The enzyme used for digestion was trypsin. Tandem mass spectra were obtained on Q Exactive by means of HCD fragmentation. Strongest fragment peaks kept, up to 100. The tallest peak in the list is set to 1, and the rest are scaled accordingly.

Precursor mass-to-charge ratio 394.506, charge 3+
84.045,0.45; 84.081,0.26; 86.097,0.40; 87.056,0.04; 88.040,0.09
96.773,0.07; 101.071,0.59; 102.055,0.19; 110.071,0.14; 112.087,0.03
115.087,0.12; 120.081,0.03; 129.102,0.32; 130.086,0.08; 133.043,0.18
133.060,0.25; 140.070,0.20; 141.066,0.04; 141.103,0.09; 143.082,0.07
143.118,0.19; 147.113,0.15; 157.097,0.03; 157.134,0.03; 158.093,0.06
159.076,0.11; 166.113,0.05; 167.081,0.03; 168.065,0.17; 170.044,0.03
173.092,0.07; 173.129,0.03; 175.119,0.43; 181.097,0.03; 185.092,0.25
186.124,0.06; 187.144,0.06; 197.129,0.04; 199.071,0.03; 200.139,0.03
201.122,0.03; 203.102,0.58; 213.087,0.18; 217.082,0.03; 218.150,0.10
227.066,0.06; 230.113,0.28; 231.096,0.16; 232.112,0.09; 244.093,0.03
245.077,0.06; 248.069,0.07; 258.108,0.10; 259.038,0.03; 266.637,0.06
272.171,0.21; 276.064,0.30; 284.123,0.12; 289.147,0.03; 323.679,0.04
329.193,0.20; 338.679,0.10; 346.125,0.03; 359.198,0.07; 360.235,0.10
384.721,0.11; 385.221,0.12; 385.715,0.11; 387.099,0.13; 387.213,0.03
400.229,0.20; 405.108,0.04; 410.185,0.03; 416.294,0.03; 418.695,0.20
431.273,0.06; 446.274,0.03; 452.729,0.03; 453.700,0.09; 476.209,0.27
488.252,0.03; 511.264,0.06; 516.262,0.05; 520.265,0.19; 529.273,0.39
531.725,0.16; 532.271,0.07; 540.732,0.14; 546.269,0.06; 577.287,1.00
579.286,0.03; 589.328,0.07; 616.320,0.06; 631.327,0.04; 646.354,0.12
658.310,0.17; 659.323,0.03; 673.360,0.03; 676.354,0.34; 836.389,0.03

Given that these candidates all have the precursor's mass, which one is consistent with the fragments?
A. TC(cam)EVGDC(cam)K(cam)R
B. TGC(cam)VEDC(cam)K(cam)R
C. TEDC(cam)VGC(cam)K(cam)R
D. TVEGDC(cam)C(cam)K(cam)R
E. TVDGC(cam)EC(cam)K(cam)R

(C)

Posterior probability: 90%
Fragment annotation:
mz,ion
175.119,y1
360.235,y2
520.265,y3
577.287,y4
289.147,y4++
676.354,y5
338.679,y5++
836.389,y6
418.695,y6++
476.209,y7++
540.732,y8++
231.096,b2
346.125,b3
158.093,y1-NH3
659.323,y5-NH3
410.185,y6-NH3++
531.725,y8-H2O++
213.087,b2-H2O
203.102,a2
387.099,internal EDC(cam)-H2O
405.108,internal EDC(cam)
84.045,E-H2O immonium
88.040,D immonium
102.055,E immonium
112.087,R-NH3 immonium
133.043,C(cam) immonium